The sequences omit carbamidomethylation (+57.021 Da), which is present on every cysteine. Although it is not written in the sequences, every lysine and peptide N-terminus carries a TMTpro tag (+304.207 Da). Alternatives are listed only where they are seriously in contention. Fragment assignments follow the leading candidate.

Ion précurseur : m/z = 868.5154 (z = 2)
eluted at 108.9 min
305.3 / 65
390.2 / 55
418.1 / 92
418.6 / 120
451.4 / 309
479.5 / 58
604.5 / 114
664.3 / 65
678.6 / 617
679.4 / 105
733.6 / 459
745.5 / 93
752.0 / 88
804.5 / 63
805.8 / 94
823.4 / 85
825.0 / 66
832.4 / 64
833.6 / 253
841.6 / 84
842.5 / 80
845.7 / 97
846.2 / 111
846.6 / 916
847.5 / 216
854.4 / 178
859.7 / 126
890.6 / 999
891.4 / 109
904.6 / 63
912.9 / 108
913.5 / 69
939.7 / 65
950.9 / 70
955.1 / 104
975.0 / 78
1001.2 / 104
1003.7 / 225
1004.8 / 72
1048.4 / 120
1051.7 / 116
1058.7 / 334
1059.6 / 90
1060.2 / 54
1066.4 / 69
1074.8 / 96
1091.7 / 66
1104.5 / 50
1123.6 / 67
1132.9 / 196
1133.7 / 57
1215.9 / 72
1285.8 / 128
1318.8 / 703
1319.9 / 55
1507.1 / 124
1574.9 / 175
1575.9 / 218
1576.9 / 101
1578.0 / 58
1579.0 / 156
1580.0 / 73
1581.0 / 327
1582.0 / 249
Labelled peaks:
mz,ion
418.6,b1
451.4,y1
604.5,b2
678.6,y4
679.4,y4 iso1
733.6,b3
846.6,b4
847.5,b4 iso1
859.7,precursor-H2O++
890.6,y6
891.4,y6 iso1
1003.7,y7
1004.8,y7 iso1
1058.7,b6
1059.6,b6 iso1
1132.9,y8
1133.7,y8 iso1
1285.8,b9
1318.8,y9
1319.9,y9 iso1
Sequence: IWEIPDGGLK [almost certain]
Mods: only the fixed ones
Calculated monoisotopic mass: 1735.0166 Da
Matched intensity: 57%
Protein: Coronin-2B (Coro2b, Q8BH44)
Protein's organism: Mus musculus
Neutral mass: 1735.016 Da

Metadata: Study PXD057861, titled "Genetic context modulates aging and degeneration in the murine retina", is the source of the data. Sample: Mus musculus. Experimental condition: material: retina; mixed conditions: nine mouse strains at 4, 12 and 18 months, both sexes, plus pooled carrier channel. Protease: trypsin. Instrument used: Orbitrap Eclipse. Fragmentation used: CID. Expect fragment mass errors of up to 0.5 m/z.